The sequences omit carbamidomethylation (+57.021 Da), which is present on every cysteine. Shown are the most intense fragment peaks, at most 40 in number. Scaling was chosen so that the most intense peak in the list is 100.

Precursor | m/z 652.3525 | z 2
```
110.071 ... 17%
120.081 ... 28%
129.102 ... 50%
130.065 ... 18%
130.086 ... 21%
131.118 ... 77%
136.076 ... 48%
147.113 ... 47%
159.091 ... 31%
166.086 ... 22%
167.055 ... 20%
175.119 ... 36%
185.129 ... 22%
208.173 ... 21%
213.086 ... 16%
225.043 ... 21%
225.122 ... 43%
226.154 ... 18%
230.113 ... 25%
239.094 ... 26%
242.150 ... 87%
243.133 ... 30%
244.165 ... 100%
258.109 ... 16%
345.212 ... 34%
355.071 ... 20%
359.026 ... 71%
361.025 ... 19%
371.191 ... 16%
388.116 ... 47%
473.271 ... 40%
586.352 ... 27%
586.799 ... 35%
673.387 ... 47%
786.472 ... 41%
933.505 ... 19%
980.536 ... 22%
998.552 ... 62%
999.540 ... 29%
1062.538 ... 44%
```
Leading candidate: IQEM[+15.9949]LSLGATPK (0.99)
PTMs: oxidation on M4; Molecular formula: C56H98N14O19S; Theoretical neutral mass: 1302.6853 Da; Explained intensity: 55%; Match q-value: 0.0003; Residues the ladder does not order: I1-Q2, G8-A9
Ions assigned: y2 = 244.165, b2 = 242.150, y10-CH4SO = 998.552, y1-H2O = 129.102, y7 = 673.387, y1 = 147.113, y10 = 1062.538, b2-NH3 = 225.122, y8 = 786.472, y5 = 473.271, y11-H2O++ = 586.799, y3 = 345.212, y6 = 586.352, int(GAT) = 230.113, y1-NH3 = 130.086, y9 = 933.505, y2-H2O = 226.154, b3 = 371.191, int(QE) = 258.109

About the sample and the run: Enzyme used for proteolysis: trypsin. Spectra were acquired by HCD fragmentation; the instrument was Q Exactive.